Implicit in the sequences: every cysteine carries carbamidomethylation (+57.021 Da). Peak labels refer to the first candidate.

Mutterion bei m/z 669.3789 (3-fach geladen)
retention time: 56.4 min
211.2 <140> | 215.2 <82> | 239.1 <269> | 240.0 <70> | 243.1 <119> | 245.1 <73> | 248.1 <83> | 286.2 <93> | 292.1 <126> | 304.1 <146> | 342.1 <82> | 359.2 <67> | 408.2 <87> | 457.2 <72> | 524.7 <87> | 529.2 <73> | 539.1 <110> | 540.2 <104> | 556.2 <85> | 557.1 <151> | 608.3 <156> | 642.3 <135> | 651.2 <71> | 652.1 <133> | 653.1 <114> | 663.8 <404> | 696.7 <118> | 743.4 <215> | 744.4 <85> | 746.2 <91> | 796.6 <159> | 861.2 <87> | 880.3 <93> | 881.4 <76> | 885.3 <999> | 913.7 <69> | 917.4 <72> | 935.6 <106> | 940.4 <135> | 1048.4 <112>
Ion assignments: 248.1 y2, 743.4 y7, 696.7 y13²⁺, 746.2 y14²⁺, 796.6 y15²⁺, 861.2 y16²⁺, 917.4 y17²⁺, 286.2 b3, 359.2 y3-H2O, 880.3 y8 or b17²⁺, 744.4 y7+i
Candidates, best first:
#1 TALETVDGLLLHPLVGETK - high
Modified residues: none; Intensity explained: 21%; From protein: Probable sulfate adenylyltransferase (yitA, O06736); Taxon: Bacillus subtilis; Measured neutral mass: 2005.115 Da

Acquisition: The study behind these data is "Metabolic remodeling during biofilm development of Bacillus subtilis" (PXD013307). Species sampled: Bacillus subtilis subsp. subtilis NCIB 3610 = ATCC 6051 = DSM 10. Conditions of this sample: strain: NCIB 3610; material: pellicle biofilm cells; time: 32 h. Digestion of the proteins employed trypsin. The data were collected using HCD fragmentation. The fragment scans are low resolution (about ±0.5 m/z).